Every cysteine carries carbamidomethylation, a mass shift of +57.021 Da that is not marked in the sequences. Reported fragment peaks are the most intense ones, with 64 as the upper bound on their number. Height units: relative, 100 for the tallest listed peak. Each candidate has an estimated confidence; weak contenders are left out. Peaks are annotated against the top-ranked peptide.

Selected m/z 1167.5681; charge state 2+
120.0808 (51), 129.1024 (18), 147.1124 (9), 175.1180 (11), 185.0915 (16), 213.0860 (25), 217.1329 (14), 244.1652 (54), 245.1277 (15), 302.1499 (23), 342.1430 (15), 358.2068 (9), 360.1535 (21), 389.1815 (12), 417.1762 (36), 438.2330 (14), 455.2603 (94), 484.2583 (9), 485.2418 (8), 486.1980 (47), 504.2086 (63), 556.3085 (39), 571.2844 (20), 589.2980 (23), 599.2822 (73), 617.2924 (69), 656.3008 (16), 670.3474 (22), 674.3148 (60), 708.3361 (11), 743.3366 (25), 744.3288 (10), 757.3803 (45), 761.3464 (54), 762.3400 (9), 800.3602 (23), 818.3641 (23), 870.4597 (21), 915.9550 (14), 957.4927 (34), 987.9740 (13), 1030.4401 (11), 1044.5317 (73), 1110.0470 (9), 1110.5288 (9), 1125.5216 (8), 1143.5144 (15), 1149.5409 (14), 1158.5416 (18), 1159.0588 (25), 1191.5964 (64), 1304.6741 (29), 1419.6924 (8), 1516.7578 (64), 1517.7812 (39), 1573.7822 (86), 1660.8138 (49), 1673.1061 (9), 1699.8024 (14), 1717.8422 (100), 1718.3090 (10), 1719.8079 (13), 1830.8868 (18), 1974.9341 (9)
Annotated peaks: 147.1124: y_1+; 244.1652: y_2+; 358.2068: y_3+; 455.2603: y_4+; 556.3085: y_5+; 670.3474: y_6+; 757.3803: y_7+; 870.4597: y_8+; 957.4927: y_9+; 1044.5317: y_10+; 1191.5964: y_11+; 1304.6741: y_12+; 1419.6924: y_13+; 1516.7578: y_14+; 1573.7822: y_15+; 1660.8138: y_16+; 1717.8422: y_17+; 1830.8868: y_18+; 915.9550: y_18++; 987.9740: y_20++; 1110.0470: y_22++; 213.0860: b_2+; 360.1535: b_3+; 417.1762: b_4+; 504.2086: b_5+; 617.2924: b_6+; 674.3148: b_7+; 761.3464: b_8+; 818.3641: b_9+; 1030.4401: b_11+; 1143.5144: b_12+; 129.1024: y_1-H2O+; 438.2330: y_4-NH3+; 1699.8024: y_17-H2O+; 342.1430: b_3-H2O+; 486.1980: b_5-H2O+; 599.2822: b_6-H2O+; 656.3008: b_7-H2O+; 743.3366: b_8-H2O+; 800.3602: b_9-H2O+; 1125.5216: b_12-H2O+; 185.0915: a_2+; 389.1815: a_4+; 589.2980: a_6+; 1158.5416: parent-H2O++; 1159.0588: parent-NH3++; 217.1329: internal PF-CO; 245.1277: internal PF; 302.1499: internal PFG; 120.0808: F immonium
Rank 1: DPFGSLGSGPDLFSSLSNTPNPK (0.99)
Calculated monoisotopic mass: 2333.1176 Da; Precursor error: +1.8 ppm; Intensity explained: 90%; Cleavages seen: 22 of 22; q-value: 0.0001

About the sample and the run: The sample under study is from Marchantia polymorpha. Conditions of this sample: run type: fraction series; material: thallus with rhizoids; pooled conditions: Tak-1, Tak-2, Mpfer-1, Mpmri-1; extract: strong cation exchange fractionation; fraction: SCX fraction 7. Proteolysis: trypsin. Spectra were recorded on Q Exactive Plus using HCD fragmentation.